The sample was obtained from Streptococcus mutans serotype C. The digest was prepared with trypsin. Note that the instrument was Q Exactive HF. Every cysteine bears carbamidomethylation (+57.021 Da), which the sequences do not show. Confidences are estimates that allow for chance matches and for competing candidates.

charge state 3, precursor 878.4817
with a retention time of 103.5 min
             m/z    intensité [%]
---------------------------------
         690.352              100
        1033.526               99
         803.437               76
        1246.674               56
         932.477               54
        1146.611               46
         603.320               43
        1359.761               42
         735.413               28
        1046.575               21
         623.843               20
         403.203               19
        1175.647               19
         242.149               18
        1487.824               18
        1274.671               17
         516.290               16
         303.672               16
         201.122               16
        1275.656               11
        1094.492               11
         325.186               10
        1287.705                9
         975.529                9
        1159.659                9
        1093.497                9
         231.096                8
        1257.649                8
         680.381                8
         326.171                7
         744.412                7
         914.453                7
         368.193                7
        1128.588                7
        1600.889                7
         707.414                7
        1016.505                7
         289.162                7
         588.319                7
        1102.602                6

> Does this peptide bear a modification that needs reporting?
No modification to report.

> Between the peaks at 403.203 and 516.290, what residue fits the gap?
The observed gap, 113.087, agrees with the residue mass of leucine or isoleucine (L/I), 113.084.

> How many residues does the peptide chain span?
Number of residues: 25.

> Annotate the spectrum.
m/z 289.16: y2 +NR
m/z 403.20: y3 +N
m/z 516.29: y4 +L
m/z 603.32: y5 +S
m/z 690.35: y6 +S
m/z 803.44: y7 +I
m/z 932.48: y8 +E
m/z 1033.53: y9 +T
m/z 1146.61: y10 +L
m/z 1274.67: y11 +Q
m/z 201.12: b2 +SL
m/z 735.41: b8
m/z 1175.65: b12
m/z 588.32: b12 2+
m/z 1246.67: b13 +A
m/z 623.84: b13 2+
m/z 1359.76: b14 +L
m/z 680.38: b14 2+
m/z 1487.82: b15 +Q
m/z 744.41: b15 2+
m/z 1600.89: b16 +L
m/z 1016.51: y9-NH3
m/z 1128.59: y10-H2O
m/z 1257.65: y11-NH3
m/z 368.19: b5-H2O
m/z 707.41: a8
m/z 231.10: int. TE
m/z 242.15: int. LQ

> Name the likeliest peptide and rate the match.
SLGGAVLHPTIEALQLTEISSLNNR
ID confidence: 99%